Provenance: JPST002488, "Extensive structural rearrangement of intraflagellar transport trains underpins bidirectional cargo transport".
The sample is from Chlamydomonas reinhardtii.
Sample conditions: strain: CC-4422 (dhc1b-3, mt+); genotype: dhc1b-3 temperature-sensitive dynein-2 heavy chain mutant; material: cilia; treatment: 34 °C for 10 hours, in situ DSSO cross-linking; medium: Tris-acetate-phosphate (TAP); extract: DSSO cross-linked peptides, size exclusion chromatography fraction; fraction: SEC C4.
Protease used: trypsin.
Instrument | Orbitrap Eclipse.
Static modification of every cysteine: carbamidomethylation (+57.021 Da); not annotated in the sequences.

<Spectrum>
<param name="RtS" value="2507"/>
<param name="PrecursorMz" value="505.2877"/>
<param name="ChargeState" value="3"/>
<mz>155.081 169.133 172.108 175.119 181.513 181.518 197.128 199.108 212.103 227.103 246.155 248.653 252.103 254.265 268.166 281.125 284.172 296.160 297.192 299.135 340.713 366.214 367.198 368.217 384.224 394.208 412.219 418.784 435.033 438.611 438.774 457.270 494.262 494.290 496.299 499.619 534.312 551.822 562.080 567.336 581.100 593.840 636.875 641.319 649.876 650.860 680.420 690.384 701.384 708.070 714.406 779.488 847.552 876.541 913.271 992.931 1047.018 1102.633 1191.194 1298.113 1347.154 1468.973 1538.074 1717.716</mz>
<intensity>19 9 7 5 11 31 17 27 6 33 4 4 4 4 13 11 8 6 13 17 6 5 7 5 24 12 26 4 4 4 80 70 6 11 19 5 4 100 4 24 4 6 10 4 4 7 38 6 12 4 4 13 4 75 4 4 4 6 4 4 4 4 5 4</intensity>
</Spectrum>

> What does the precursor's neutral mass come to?
1512.841 Da, from (m/z − 1.00728) × 3.

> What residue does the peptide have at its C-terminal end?
That is arginine (R).

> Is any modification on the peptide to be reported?
No, nothing to report.

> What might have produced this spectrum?
SGPGLPEPVIAHIAR
Confidence: 0.99

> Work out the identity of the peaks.
551.822	y(10)++
438.774	y(8)++
876.541	y(8)
457.270	y(13)+++
680.420	y(6)
227.103	int PE
199.108	int PE-CO
412.219	b(5)
384.224	a(5)
567.336	y(5)
155.081	int GP
496.299	y(4)
197.128	int PV
299.135	b(4)
268.166	int PGL
779.488	y(7)
394.208	b(5)-H2O
494.290	y(9)-H2O++
281.125	b(4)-H2O
636.875	y(12)++
169.133	int PV-CO
284.172	y(5)++
340.713	y(6)++
212.103	int GPG
494.262	int PGLPE
1102.633	y(10)
175.119	y(1)
248.653	y(4)++
246.155	y(2)